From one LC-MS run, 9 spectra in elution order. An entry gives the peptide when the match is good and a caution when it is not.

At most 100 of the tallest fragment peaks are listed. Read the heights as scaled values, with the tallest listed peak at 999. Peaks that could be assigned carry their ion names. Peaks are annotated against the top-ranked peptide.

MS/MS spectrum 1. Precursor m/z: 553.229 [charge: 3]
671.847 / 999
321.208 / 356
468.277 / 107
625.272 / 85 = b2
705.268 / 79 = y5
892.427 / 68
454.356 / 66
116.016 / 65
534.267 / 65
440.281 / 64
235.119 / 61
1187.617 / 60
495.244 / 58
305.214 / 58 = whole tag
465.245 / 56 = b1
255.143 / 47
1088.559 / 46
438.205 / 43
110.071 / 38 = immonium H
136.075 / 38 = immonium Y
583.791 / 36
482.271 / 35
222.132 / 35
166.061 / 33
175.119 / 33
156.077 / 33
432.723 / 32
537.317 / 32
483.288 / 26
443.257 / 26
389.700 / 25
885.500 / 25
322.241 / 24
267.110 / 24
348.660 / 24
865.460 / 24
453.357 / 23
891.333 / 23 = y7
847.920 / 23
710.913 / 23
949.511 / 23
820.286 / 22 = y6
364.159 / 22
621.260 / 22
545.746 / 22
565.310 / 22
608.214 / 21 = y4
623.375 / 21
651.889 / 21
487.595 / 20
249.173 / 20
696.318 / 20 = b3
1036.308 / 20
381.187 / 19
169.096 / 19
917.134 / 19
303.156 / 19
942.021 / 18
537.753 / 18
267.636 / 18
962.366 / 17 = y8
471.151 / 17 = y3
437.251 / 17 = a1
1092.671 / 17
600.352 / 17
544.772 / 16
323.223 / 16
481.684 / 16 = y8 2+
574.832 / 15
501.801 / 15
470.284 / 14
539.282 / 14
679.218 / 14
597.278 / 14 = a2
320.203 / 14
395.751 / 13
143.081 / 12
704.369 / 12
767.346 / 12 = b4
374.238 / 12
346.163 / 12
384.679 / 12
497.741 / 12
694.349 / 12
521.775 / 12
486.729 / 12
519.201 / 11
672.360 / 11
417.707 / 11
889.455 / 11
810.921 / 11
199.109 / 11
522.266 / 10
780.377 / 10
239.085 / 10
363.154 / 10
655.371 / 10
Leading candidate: (+304.21)-C(+57.02)C(+57.02)AAADPHEC(+57.02)Y (probable)
Mods: a TMTpro tag on the N-terminus, carbamidomethylation on C1, carbamidomethylation on C2 and carbamidomethylation on C10
Protein's organism: Homo sapiens
Specificity: one end was not made by the enzyme
Order taken from the database: E9-Y11

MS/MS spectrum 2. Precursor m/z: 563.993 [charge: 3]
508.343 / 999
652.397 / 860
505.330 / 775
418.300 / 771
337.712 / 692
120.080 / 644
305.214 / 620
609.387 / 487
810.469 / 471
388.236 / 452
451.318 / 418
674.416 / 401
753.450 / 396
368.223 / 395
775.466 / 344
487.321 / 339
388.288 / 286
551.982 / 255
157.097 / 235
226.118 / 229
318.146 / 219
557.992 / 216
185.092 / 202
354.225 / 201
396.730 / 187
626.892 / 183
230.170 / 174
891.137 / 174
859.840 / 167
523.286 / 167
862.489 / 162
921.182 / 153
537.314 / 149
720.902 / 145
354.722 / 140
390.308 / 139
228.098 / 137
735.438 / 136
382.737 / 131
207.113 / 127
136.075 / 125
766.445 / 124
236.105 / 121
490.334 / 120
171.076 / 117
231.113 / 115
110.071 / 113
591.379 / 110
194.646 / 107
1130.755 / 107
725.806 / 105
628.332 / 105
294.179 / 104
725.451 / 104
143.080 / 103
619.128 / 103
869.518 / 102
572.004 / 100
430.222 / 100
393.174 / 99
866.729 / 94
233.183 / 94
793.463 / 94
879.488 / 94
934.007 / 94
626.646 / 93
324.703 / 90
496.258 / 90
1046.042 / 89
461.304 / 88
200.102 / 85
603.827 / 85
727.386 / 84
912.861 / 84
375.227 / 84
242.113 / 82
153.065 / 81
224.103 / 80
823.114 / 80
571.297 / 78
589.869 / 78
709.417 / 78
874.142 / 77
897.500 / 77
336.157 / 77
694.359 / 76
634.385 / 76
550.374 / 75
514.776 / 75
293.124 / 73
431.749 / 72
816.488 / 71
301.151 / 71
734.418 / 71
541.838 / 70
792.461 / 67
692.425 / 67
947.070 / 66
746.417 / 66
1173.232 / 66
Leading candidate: no confident match

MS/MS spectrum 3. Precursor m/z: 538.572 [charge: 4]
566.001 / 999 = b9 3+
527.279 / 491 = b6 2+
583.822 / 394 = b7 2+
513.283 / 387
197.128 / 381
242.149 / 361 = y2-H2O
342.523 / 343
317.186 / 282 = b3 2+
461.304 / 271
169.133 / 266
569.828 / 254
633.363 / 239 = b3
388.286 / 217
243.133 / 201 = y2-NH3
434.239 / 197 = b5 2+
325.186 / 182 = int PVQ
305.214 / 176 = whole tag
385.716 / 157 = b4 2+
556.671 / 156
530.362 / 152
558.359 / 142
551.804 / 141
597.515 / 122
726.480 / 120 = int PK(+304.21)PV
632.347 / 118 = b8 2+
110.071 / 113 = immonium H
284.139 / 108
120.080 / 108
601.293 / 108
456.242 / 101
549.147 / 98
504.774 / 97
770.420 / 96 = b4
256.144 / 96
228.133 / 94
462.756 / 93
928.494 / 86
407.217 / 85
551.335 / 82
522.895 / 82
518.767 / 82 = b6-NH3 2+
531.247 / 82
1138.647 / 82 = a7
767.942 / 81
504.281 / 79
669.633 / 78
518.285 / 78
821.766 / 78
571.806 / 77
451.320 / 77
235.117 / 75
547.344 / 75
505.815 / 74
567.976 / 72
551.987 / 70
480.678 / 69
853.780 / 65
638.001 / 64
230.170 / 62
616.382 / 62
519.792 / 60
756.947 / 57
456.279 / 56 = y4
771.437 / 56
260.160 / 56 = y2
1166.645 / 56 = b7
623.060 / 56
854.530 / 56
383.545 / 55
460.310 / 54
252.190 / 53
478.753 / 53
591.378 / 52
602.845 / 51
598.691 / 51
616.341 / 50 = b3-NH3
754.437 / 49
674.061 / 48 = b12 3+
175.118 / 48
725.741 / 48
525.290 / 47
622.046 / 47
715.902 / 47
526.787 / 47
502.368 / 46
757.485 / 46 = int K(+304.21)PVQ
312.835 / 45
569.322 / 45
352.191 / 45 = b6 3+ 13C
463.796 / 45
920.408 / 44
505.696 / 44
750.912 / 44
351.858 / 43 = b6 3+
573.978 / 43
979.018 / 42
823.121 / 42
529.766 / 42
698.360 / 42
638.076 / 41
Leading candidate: (+304.21)-RGDHPWIPK(+304.21)PVQI (confident)
Mods: a TMTpro tag on the N-terminus and a TMTpro tag on K9
Protein's organism: Homo sapiens
Specificity: one end was not made by the enzyme
Order taken from the database: R1-D3, P10-V11

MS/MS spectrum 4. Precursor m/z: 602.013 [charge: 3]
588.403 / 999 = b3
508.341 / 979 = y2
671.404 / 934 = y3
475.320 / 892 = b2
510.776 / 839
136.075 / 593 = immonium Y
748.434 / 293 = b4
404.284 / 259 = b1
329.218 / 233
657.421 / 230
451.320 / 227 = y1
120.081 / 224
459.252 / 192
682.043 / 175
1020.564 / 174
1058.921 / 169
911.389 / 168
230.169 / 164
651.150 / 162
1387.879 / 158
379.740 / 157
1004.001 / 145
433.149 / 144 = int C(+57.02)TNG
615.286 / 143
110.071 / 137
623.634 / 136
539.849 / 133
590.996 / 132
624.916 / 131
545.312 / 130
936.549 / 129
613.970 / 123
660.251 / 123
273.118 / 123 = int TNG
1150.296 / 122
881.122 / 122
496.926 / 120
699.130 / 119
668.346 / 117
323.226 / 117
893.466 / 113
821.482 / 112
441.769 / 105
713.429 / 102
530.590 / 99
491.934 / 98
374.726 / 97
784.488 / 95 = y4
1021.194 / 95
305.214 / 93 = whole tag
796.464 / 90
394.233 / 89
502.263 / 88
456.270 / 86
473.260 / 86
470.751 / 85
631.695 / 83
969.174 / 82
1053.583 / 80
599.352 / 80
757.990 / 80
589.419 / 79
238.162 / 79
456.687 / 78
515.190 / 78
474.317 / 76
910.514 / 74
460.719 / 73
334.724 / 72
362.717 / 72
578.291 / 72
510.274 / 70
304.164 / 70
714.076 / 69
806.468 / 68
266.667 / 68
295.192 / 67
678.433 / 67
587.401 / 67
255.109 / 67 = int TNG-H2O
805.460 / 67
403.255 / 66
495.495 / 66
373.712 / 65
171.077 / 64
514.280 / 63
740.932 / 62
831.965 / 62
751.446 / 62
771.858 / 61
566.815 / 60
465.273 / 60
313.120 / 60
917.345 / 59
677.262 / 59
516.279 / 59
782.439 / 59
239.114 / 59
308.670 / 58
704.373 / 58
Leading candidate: (+304.21)-VAIC(+57.02)TNGLYGK(+304.21) (confident)
Mods: a TMTpro tag on the N-terminus, carbamidomethylation on C4 and a TMTpro tag on K11
Protein's organism: Homo sapiens
Specificity: one end was not made by the enzyme
Order taken from the database: T5-G7

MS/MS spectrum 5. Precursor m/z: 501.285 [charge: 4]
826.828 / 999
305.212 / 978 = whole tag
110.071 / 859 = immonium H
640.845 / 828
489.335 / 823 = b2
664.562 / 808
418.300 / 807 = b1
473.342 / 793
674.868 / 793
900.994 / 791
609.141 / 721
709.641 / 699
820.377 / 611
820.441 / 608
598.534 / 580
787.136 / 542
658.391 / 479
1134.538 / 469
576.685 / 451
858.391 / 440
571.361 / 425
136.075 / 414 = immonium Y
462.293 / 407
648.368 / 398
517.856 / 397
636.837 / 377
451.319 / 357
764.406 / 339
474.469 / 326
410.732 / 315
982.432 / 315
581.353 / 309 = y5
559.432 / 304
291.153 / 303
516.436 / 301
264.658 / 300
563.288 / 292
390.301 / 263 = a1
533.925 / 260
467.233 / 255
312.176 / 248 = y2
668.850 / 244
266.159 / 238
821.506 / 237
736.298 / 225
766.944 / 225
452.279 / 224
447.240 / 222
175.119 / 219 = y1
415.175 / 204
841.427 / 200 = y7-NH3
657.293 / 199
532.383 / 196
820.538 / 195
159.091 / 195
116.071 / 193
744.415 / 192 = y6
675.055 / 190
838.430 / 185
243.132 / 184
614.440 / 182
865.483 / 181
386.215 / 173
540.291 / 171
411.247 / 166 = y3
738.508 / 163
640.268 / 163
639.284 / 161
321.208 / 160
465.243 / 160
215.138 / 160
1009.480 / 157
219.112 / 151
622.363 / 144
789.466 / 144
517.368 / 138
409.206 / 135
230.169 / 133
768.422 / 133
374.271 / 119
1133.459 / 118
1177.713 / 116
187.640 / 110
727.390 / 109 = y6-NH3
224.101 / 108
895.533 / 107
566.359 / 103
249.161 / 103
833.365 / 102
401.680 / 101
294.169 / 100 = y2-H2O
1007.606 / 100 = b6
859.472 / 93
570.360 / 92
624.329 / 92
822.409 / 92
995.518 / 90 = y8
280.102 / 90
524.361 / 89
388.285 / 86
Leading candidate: (+304.21)-LALEYLHNYGIVHR (probable)
Mods: a TMTpro tag on the N-terminus
Specificity: one end was not made by the enzyme
Order taken from the database: L3-L6, H7-N8, G10-I11

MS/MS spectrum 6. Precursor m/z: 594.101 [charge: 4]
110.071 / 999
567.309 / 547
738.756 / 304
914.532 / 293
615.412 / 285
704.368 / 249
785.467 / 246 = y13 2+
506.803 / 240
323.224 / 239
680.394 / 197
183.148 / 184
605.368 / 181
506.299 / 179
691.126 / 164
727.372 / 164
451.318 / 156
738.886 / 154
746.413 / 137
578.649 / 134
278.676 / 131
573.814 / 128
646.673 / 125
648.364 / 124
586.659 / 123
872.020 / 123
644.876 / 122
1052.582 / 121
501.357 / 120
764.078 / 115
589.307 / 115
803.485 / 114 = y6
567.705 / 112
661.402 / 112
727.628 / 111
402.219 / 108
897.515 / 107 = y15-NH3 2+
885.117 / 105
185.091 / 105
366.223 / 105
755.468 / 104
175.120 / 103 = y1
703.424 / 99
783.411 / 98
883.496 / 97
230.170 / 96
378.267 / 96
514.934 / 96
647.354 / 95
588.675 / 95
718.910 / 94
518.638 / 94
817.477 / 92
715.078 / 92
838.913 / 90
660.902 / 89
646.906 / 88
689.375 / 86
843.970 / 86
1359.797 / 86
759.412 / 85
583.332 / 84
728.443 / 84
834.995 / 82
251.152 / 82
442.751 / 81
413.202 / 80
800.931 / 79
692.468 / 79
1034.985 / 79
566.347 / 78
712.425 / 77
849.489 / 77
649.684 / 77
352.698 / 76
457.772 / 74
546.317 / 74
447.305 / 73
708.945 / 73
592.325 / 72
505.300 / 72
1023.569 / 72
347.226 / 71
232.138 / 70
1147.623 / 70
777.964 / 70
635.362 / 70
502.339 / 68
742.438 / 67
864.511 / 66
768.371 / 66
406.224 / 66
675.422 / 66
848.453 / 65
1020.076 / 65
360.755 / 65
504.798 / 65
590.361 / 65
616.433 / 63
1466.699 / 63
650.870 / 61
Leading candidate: (+304.21)-AGEQLAPFLPQLVPRLYR at M+1 (unlikely) or (+304.21)-QILSNK(+304.21)GLSEDEK(+304.21) (unlikely)
More than one peptide fits the precursor and some of the fragments.

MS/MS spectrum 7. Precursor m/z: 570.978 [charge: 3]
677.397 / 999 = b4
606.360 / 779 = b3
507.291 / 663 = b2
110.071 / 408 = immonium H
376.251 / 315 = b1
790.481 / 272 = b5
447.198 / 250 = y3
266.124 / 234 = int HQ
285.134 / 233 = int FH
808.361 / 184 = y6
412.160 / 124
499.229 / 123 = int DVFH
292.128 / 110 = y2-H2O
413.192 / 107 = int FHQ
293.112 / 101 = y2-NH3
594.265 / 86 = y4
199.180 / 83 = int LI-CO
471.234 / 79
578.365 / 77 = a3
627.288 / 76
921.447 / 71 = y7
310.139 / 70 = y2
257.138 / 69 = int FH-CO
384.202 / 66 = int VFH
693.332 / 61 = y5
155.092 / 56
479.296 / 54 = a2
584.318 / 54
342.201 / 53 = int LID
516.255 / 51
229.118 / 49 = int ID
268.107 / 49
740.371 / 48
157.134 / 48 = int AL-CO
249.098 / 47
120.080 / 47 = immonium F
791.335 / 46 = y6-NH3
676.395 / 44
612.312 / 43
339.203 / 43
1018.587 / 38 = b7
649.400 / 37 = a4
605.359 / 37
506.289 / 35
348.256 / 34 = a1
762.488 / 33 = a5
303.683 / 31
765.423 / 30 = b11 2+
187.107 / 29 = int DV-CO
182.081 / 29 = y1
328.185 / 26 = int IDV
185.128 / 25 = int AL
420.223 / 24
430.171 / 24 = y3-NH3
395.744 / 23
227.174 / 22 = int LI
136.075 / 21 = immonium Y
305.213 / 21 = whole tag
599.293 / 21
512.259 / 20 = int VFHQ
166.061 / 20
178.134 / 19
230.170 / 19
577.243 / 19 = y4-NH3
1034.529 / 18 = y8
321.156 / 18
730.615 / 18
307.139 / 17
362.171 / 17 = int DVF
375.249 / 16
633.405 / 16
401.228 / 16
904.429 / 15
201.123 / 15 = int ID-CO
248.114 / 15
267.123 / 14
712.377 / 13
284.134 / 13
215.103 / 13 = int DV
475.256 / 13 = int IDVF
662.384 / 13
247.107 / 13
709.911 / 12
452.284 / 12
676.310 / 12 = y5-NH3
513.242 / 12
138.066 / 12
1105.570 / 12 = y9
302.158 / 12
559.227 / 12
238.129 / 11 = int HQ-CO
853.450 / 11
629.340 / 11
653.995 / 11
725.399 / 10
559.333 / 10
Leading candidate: (+304.21)-AMVALIDVFHQY (confident)
Mods: a TMTpro tag on the N-terminus
Protein's organism: Homo sapiens
Specificity: one end was not made by the enzyme
Order taken from the database: none

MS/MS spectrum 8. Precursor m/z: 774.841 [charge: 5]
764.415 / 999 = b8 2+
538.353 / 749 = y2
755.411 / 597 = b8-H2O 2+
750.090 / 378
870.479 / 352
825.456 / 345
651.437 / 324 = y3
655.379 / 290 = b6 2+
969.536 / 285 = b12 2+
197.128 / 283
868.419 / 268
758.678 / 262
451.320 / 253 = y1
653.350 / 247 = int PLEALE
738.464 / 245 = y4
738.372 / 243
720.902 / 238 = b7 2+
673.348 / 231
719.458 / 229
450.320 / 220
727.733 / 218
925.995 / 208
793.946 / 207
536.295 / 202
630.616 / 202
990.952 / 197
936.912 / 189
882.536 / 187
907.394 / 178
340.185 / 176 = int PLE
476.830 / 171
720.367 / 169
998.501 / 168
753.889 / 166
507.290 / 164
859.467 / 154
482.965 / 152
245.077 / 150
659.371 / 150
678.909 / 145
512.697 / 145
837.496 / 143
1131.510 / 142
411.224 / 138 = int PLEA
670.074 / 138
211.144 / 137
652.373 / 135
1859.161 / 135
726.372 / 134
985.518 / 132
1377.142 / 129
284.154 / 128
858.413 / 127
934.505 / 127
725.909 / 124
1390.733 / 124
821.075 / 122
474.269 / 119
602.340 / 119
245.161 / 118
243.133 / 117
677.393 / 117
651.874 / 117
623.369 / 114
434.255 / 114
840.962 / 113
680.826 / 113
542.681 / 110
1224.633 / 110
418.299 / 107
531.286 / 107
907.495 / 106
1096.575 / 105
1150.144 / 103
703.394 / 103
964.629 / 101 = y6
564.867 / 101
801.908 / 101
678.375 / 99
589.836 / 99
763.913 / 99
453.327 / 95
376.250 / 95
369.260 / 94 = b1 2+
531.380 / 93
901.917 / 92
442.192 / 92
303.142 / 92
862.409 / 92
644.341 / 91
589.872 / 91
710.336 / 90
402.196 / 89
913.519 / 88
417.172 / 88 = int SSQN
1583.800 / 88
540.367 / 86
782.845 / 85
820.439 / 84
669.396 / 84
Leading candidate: (+304.21)-K(+304.21)LTDENMSPLEALEPVLSSQNILSISK(+304.21) at M+1 (probable)
Mods: a TMTpro tag on the N-terminus, a TMTpro tag on K1 and a TMTpro tag on K27
Protein's organism: Homo sapiens
Order taken from the database: L2-N6, P9-A12, L13-N21

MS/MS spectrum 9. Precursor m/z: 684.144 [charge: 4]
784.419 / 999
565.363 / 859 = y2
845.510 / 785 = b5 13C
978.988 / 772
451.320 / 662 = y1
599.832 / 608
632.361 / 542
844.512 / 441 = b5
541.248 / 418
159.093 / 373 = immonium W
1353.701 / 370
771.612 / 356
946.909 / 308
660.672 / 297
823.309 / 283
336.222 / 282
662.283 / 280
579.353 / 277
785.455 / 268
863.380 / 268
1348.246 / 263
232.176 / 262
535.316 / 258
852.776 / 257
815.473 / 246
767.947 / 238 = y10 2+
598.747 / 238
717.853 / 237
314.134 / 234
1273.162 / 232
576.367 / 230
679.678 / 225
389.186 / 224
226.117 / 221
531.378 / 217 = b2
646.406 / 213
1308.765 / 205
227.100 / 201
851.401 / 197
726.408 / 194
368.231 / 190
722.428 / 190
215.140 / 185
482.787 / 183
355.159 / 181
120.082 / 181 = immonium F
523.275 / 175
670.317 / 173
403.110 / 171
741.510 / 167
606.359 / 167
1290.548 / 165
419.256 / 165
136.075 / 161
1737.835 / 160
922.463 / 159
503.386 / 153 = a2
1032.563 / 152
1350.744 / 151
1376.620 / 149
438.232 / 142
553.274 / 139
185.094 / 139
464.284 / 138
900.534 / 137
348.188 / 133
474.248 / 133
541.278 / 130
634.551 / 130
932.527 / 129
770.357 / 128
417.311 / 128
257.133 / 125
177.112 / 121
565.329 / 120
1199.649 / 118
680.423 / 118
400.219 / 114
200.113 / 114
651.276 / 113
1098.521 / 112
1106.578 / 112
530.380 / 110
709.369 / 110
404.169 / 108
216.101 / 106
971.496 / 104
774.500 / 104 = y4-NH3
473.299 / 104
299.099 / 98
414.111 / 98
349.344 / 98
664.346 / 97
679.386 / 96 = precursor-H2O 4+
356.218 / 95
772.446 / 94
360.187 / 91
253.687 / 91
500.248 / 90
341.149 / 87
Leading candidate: (+304.21)-ILPDTPQEPFALWEILNK(+304.21) at M+1 (likely)

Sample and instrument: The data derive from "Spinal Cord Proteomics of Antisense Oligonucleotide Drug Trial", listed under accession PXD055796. Species: Homo sapiens. The sample: run type: fraction series; material: spinal cord tissue; extract: high-pH reversed-phase peptide fraction; fraction: 23. Digestion protease: trypsin. Acquisition details: instrument Orbitrap Astral, fragmentation HCD.